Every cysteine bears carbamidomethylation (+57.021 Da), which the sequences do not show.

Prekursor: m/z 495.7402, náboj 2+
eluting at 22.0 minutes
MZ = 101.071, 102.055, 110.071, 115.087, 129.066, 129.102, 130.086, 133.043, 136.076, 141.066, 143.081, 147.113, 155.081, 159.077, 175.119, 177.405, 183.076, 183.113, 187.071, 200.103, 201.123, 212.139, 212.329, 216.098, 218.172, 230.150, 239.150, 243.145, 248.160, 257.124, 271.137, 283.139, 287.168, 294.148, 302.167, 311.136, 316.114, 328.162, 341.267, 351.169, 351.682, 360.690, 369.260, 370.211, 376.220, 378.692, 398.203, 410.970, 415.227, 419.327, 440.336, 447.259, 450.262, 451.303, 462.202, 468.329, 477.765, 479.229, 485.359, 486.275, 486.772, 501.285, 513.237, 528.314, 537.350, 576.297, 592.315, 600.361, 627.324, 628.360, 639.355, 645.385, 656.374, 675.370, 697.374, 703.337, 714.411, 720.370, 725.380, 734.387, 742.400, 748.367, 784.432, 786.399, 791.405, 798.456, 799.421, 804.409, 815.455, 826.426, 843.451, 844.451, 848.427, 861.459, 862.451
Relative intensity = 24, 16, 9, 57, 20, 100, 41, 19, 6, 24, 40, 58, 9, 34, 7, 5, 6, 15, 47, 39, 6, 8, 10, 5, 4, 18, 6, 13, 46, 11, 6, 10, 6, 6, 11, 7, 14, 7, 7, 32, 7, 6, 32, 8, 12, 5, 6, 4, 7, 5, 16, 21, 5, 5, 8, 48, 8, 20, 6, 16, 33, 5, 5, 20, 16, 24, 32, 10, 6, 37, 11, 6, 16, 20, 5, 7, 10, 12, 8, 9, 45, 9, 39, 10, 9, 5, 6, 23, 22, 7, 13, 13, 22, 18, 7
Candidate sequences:
* GEEVEAGATK 99%
Molecular formula: C40H67N11O18
Theoretical neutral mass: 989.4666 Da
Mass error: -0.7 ppm
Explained intensity: 30%
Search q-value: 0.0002
Precursor neutral mass: 989.466 Da
Residues whose order the peaks leave open: G1-E2, G7-A8
Assigned peaks:
m/z 102.055: Imm-E
m/z 129.102: y1-18
m/z 130.086: y1-17
m/z 147.113: y1
m/z 159.077: a2
m/z 187.071: b2
m/z 230.150: y2-18
m/z 248.160: y2
m/z 316.114: b3
m/z 376.220: y4
m/z 447.259: y5
m/z 576.297: y6
m/z 675.370: y7
m/z 786.399: y8-18
m/z 804.409: y8
Likely interfering peptide: AAGAQIQGM(+15.99)K (2+, m/z 495.76): b2 143.081, b3 200.103, y2 294.148, y3 351.169, y4 479.229, y5 592.315, y6 720.370, y7 791.405, y8 848.427

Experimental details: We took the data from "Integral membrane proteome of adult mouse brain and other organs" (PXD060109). Sample origin: Mus musculus. Sample conditions: genotype: wild type; material: intestine; extract: integral membrane fraction (carbonate-extracted); time: adult. Digestion protease: trypsin.